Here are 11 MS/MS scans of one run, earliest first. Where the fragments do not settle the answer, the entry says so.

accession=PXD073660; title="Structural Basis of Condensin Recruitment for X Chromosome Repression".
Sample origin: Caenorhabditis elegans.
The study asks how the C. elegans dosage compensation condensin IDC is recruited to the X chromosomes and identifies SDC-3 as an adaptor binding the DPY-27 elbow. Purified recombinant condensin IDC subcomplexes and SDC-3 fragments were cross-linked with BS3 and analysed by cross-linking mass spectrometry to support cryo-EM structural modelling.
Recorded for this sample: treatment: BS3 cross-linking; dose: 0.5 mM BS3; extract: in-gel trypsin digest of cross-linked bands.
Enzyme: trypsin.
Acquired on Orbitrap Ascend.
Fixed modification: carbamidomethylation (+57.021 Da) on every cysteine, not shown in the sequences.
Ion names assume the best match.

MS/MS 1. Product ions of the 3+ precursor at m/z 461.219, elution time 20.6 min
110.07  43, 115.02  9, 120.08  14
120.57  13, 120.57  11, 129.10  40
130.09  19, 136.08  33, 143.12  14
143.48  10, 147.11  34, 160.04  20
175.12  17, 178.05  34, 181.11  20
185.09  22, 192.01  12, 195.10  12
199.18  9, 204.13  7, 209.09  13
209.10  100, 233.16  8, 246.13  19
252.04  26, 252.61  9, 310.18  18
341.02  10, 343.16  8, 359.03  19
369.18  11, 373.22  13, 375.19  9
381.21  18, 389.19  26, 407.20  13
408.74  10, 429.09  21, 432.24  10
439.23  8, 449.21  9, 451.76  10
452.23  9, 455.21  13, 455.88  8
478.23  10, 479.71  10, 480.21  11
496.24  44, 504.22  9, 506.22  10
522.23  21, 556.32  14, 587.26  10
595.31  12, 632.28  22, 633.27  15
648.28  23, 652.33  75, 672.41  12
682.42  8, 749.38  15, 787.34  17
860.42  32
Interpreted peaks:
imm. H 110.07
y1-H2O+ 129.10
y1-NH3+ 130.09
imm. Y 136.08
y1+ 147.11
a2+ 181.11
b4-H2O++ 195.10
internal Q[-17.0265]P 209.09
b2+ 209.10
b5-H2O++ 252.61
y2+ 310.18
internal GVDA 343.16
internal PGVD 369.18
y7++ 375.19
y3+ 381.21
b4-H2O+ 389.19
b4+ 407.20
precursor-H2O+++ 455.21
y4-H2O+ 478.23
y9-NH3++ 479.71
y4+ 496.24
b5-H2O+ 504.22
b5+ 522.23
y5+ 595.31
b6+ 633.27
y6+ 652.33
y7+ 749.38
b8+ 787.34
y8+ 860.42
Top hit: HAPTDQ[-17.0265]PGVDAYK
Chance of being right: 75%
Alternative assignments: none of these, 25%

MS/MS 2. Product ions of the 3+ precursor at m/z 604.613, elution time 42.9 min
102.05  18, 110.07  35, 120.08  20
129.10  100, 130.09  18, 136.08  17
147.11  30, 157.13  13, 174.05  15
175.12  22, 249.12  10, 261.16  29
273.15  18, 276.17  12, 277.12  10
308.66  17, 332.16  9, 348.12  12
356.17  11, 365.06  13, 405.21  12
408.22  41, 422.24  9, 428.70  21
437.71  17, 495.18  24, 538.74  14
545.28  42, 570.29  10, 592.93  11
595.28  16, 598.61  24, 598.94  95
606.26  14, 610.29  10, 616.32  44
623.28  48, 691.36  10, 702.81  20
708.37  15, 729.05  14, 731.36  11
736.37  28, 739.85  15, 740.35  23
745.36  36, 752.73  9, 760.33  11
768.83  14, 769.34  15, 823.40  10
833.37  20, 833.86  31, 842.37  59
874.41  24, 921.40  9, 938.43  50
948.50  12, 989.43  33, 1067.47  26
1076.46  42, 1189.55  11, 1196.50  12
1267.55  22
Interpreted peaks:
imm. E 102.05
imm. H 110.07
imm. F 120.08
y1-H2O+ 129.10
y1-NH3+ 130.09
y1+ 147.11
internal FE-CO 249.12
y2+ 261.16
y4++ 273.15
b2+ 276.17
internal FE 277.12
y5++ 308.66
internal W[+31.9898]L 332.16
internal EW[+31.9898] 348.12
internal AHF 356.17
b3+ 405.21
y3+ 408.22
y7-H2O++ 428.70
y7++ 437.71
y9++ 538.74
y4+ 545.28
y10++ 595.28
precursor-H2O+++ 598.61
precursor-NH3+++ 598.94
b4-NH3+ 606.26
y5+ 616.32
b4+ 623.28
b11++ 702.81
b5+ 736.37
y6+ 745.36
y12++ 768.83
y12++ 13C 769.34
b6+ 823.40
b13++ 833.37
b13++ 13C 833.86
y13++ 842.37
y7+ 874.41
b7-NH3+ 921.40
b7+ 938.43
y8+ 989.43
b8+ 1067.47
y9+ 1076.46
y10+ 1189.55
b9+ 1196.50
b10+ 1267.55
Top hit: KFEW[+31.9898]LSDEEAHFNK
Chance of being right: 90%
Chemical formula: C82H114N20O27 | Source protein: Mitotic chromosome and X-chromosome-associated protein mix-1 (mix-1, Q09591) | Protein positions: 952-965

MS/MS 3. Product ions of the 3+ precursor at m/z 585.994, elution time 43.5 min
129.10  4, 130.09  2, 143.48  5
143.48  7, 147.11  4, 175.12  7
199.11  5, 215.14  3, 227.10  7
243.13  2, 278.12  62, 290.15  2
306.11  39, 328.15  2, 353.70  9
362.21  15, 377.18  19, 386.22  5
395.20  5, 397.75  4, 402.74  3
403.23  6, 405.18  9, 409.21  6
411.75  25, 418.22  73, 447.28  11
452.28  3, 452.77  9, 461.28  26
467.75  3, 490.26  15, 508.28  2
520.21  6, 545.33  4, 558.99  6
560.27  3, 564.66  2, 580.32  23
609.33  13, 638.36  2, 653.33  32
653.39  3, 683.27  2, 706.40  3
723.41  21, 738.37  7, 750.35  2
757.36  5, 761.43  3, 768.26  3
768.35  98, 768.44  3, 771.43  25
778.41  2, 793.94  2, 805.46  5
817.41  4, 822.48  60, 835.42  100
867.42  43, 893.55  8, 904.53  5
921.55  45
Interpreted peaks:
y1-H2O+ 129.10
y1-NH3+ 130.09
y1+ 147.11
internal PE-CO 199.11
internal TI 215.14
internal PE 227.10
internal PET 328.15
b6-NH3++ 353.70
b6++ 362.21
y7-CH4SO++ 386.22
y3+ 395.20
b7-H2O++ 402.74
b7-NH3++ 403.23
y7-H2O++ 409.21
b7++ 411.75
y7++ 418.22
b8-H2O++ 452.28
b8-NH3++ 452.77
b8++ 461.28
y8++ 467.75
y4+ 508.28
y5-CH4SO+ 545.33
precursor-CH4SO+++ 564.66
precursor-NH3+++ 580.32
y5+ 609.33
b6+ 723.41
y6+ 738.37
y7-CH4SO+ 771.43
b7-NH3+ 805.46
y7-H2O+ 817.41
b7+ 822.48
y7+ 835.42
a8+ 893.55
b8-NH3+ 904.53
b8+ 921.55
Top hit: [+42.0106]-KIRPADVVPETIM[+15.9949]TK
Chance of being right: 45%
Alternative assignments: K[+42.0106]IRPADVVPETIM[+15.9949]TK, 15%; none of these, 40%

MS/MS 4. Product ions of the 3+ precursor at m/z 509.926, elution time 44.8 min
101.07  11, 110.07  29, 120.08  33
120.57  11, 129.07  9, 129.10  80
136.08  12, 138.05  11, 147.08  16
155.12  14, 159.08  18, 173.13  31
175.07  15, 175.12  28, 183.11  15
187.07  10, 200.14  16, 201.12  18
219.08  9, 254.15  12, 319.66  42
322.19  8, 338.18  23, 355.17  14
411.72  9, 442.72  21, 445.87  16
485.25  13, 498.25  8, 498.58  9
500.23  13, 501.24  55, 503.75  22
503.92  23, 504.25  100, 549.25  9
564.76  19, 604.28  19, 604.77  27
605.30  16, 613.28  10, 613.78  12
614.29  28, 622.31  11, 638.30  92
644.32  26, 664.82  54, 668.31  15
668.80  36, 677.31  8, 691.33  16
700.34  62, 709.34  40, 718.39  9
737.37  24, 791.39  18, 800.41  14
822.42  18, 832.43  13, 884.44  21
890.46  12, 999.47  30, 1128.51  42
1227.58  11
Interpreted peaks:
imm. H 110.07
imm. F 120.08
imm. Y 136.08
internal TV-CO 173.13
y1+ 175.12
b2-NH3+ 183.11
b2+ 200.14
internal TV 201.12
y4++ 319.66
y2+ 322.19
y6++ 442.72
y3+ 485.25
y7++ 500.23
precursor-H2O+++ 503.92
precursor-NH3+++ 504.25
y8++ 564.76
y9++ 614.29
y4+ 638.30
b6+ 644.32
y10++ 664.82
y11-H2O++ 691.33
y11++ 700.34
y5+ 737.37
b7+ 791.39
y6+ 884.44
b8+ 890.46
y7+ 999.47
y8+ 1128.51
y9+ 1227.58
Top hit: KATVEDFVH[+15.9949]YFR
Chance of being right: 65%
Alternative assignments: none of these, 35%

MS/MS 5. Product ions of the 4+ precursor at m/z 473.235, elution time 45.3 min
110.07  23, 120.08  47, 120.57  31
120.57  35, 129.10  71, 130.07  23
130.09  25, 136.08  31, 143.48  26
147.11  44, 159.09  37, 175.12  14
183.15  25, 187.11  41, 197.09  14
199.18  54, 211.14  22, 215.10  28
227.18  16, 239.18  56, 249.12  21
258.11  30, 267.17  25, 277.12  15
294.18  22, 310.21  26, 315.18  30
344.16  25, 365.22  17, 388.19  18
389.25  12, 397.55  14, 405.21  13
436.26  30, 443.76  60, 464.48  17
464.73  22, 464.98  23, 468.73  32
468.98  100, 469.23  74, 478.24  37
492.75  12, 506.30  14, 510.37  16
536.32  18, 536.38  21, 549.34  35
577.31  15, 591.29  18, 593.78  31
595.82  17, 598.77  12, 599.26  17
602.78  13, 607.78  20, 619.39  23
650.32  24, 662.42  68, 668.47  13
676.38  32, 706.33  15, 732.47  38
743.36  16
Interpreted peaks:
imm. H 110.07
imm. F 120.08
y1-H2O+ 129.10
y1-NH3+ 130.09
y1+ 147.11
imm. W 159.09
b3-NH3+ 388.19
y3+ 389.25
b3+ 405.21
precursor-H2O++++ 468.73
precursor-NH3++++ 468.98
precursor-NH3++++ 13C 469.23
y8++ 492.75
y4+ 536.32
b4+ 591.29
y10++ 593.78
y11++ 650.32
y12++ 743.36
Top hit: KFEWLSDE[-18.0106]EAHFNKK
Chance of being right: 40%
Alternative assignments: KFEWLSDEE[-18.0106]AHFNKK, 40%; KFEWLS[-18.0106]DEEAHFNKK, 5%; KFEWLSD[-18.0106]EEAHFNKK, 5%
Source protein: Mitotic chromosome and X-chromosome-associated protein mix-1 (mix-1, Q09591) | Protein positions: 952-966

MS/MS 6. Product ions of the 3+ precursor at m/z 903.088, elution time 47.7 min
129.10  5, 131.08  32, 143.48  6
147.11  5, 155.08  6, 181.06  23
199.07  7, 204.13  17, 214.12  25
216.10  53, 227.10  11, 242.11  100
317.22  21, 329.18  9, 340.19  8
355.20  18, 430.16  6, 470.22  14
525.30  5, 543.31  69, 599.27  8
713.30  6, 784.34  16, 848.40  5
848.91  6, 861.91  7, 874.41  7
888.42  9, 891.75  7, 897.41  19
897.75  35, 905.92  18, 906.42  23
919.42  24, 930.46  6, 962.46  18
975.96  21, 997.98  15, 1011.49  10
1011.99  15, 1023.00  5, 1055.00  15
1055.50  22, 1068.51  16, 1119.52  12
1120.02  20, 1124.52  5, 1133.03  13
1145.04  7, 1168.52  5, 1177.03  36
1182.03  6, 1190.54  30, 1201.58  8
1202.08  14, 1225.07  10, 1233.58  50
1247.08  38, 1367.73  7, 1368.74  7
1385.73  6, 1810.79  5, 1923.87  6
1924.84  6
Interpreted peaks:
y1-H2O+ 129.10
y1+ 147.11
y2+ 204.13
a2+ 214.12
internal PE 227.10
b2+ 242.11
y3+ 317.22
internal PEI 340.19
b3+ 355.20
internal DENA 430.16
b4+ 470.22
y5-H2O+ 525.30
y5+ 543.31
b5+ 599.27
b6+ 713.30
b7+ 784.34
y14++ 848.40
y15++ 905.92
y15++ 13C 906.42
y16-CH4SO++ 930.46
y16++ 962.46
y17++ 997.98
y18-CH4SO++ 1023.00
y18++ 1055.00
y18++ 13C 1055.50
y19++ 1119.52
y19++ 13C 1120.02
y20-CH4SO++ 1145.04
y20-NH3++ 1168.52
y20++ 1177.03
y21-CH4SO++ 1201.58
y21-CH4SO++ 13C 1202.08
y21-NH3++ 1225.07
y21++ 1233.58
Top hit: [+26.0157]-SQLDENAIDEQESYRNM[+15.9949]VPEIGK
Chance of being right: 75%
Alternative assignments: none of these, 25%

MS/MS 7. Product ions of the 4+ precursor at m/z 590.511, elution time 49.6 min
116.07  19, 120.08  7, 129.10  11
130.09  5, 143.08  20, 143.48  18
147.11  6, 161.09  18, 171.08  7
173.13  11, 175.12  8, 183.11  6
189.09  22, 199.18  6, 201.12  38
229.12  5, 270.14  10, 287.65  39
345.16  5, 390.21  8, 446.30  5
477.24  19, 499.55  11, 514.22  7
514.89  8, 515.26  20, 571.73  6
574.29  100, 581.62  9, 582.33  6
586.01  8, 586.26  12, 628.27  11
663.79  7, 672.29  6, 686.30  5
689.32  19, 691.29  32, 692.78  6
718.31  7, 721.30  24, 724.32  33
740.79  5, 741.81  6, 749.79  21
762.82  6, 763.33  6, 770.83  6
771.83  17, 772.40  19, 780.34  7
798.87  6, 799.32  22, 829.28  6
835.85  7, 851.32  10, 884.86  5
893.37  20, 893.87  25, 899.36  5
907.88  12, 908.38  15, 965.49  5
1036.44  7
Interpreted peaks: no assignments
Top hit: unknown

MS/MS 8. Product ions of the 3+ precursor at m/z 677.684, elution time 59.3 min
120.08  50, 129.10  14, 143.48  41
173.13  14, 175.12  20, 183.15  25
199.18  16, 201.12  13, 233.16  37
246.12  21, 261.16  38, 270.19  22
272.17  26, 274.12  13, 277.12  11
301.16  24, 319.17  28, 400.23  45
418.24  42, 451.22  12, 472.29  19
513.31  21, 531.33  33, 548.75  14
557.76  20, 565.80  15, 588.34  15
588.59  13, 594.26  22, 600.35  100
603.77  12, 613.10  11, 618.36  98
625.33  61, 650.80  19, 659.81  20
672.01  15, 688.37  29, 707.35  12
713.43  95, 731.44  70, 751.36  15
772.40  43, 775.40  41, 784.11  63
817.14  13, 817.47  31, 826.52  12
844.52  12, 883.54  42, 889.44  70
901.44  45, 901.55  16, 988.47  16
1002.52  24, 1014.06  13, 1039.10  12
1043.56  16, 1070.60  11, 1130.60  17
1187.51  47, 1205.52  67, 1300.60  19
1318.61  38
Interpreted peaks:
imm. F 120.08
y1+ 175.12
b2+ 270.19
internal EF 277.12
y3-H2O+ 301.16
y3+ 319.17
y4-H2O+ 400.23
y4+ 418.24
b7++ 451.22
y5-H2O+ 513.31
y5+ 531.33
y11++ 565.80
b10-H2O++ 594.26
y6+ 600.35
b5+ 625.33
b11-H2O++ 650.80
b11++ 659.81
b12-H2O++ 707.35
y7+ 713.43
b6+ 772.40
y8+ 826.52
y9+ 883.54
b7+ 901.44
b8+ 988.47
y10+ 1043.56
y11+ 1130.60
b10-H2O+ 1187.51
b10+ 1205.52
b11-H2O+ 1300.60
b11+ 1318.61
Top hit: RIPEEFESCGLLS[-18.0106]IVGSR
Chance of being right: 30%
Alternative assignments: RIPEEFESCGLLSIVGS[-18.0106]R, 15%; none of these, 55%

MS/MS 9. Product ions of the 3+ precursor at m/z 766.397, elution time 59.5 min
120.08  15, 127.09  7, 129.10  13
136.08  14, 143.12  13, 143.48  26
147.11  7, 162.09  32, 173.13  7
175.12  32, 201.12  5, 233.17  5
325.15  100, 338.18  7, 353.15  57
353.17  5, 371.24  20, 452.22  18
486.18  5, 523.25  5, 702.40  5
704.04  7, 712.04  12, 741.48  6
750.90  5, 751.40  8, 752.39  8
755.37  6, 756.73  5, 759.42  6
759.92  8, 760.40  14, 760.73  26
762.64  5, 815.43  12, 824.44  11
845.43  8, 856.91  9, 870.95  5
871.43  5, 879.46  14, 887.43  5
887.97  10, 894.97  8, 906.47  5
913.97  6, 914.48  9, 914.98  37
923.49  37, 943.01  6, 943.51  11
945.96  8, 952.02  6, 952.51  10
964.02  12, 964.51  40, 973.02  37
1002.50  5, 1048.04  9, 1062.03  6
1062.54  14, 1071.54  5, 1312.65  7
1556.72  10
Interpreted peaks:
imm. F 120.08
imm. Y 136.08
a1+ 162.09
internal SL-CO 173.13
y1+ 175.12
internal SL 201.12
a2+ 325.15
b2+ 353.15
y6++ 371.24
b3+ 452.22
b4+ 523.25
y11++ 702.40
y6+ 741.48
y12-NH3++ 750.90
y12++ 759.42
y12++ 13C 759.92
precursor-H2O+++ 760.40
precursor-NH3+++ 760.73
y13-NH3++ 815.43
b13++ 856.91
y14-NH3++ 879.46
y14++ 887.97
y15-H2O++ 914.48
y15-NH3++ 914.98
y15++ 923.49
y16-H2O++ 964.02
y16-NH3++ 964.51
y16++ 973.02
b17++ 1062.03
b17++ 13C 1062.54
b12+ 1556.72
Top hit: [+26.0157]-YYVAQENFPFRDRIPSLR
Chance of being right: 35%
Alternative assignments: none of these, 65%

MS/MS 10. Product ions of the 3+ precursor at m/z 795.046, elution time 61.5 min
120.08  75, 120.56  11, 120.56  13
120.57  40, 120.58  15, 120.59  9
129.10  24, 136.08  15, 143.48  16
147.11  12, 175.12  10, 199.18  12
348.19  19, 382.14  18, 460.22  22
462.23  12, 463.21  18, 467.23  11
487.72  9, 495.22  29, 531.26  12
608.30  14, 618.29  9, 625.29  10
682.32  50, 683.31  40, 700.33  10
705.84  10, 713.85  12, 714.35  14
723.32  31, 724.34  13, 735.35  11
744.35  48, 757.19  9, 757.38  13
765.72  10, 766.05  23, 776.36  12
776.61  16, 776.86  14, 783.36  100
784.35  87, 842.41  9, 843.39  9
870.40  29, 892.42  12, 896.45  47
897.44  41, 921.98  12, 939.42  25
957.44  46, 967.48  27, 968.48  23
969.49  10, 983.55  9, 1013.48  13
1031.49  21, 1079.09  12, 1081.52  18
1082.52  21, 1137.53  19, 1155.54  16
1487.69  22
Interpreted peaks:
imm. F 120.08
y1-H2O+ 129.10
imm. Y 136.08
y1+ 147.11
y4+ 348.19
b3+ 382.14
internal PTFN 460.22
y5+ 462.23
a4+ 467.23
b4+ 495.22
internal PTFNA 531.26
b5+ 608.30
y6+ 625.29
y7+ 682.32
y14++ 713.85
b6+ 723.32
b13-H2O++ 735.35
b13++ 744.35
y8+ 783.36
b15-H2O++ 842.41
b7+ 870.40
y9+ 896.45
b8-H2O+ 939.42
b8+ 957.44
y10+ 967.48
y11+ 1081.52
b10-H2O+ 1137.53
b10+ 1155.54
b13+ 1487.69
Top hit: HT[+27.9949]DILDFSPTFNAITGYNGSGK
Chance of being right: 75%
Alternative assignments: none of these, 25%

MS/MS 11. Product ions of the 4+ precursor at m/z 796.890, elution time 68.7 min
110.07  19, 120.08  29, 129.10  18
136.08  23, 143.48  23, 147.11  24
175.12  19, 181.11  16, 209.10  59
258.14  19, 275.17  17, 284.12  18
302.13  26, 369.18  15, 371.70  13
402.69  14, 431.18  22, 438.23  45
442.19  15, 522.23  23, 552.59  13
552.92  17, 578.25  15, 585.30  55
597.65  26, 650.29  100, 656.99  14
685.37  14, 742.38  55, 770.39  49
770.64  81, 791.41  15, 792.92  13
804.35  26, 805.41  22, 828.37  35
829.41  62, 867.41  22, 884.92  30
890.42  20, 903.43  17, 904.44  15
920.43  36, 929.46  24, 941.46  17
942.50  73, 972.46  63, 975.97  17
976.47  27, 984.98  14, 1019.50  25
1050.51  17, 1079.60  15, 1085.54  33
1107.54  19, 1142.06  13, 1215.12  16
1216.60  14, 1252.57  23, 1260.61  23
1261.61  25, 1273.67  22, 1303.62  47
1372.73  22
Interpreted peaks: no assignments
Top hit: no confident match